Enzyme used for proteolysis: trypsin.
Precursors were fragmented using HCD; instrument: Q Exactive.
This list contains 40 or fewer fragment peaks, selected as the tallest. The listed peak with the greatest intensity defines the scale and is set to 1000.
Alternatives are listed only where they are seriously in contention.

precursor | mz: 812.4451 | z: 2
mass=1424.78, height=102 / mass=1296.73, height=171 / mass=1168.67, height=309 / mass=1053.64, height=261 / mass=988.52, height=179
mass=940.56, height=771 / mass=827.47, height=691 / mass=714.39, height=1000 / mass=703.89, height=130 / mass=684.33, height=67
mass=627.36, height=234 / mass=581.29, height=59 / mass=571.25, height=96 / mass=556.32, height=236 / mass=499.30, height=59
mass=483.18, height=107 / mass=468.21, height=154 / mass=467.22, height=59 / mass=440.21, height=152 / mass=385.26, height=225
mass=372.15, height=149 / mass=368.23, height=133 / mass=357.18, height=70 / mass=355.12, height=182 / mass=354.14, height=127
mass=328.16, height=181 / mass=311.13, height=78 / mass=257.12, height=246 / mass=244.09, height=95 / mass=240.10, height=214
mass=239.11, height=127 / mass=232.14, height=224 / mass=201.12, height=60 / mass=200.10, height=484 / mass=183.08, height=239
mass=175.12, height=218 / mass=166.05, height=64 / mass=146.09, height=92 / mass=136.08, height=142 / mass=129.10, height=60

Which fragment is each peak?
m/z 175.12: y1
m/z 385.26: y3
m/z 499.30: y4
m/z 556.32: y5
m/z 627.36: y6
m/z 714.39: y7
m/z 827.47: y8
m/z 940.56: y9
m/z 1053.64: y10
m/z 1168.67: y11
m/z 1296.73: y12
m/z 1424.78: y13
m/z 200.10: b2
m/z 328.16: b3
m/z 571.25: b5
m/z 684.33: b6
m/z 368.23: y3-NH3
m/z 703.89: y13-H2O²⁺
m/z 183.08: b2-NH3
m/z 311.13: b3-NH3
m/z 201.12: int. IS
m/z 244.09: int. QD
m/z 257.12: int. QQ
m/z 357.18: int. QDI
m/z 372.15: int. QQD

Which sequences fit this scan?
AQQQDILISAGNPIR
How sure: 99%

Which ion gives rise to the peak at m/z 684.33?
That peak, m/z 684.33, is b6: the first 6 residues (AQQQDI), charge 1+.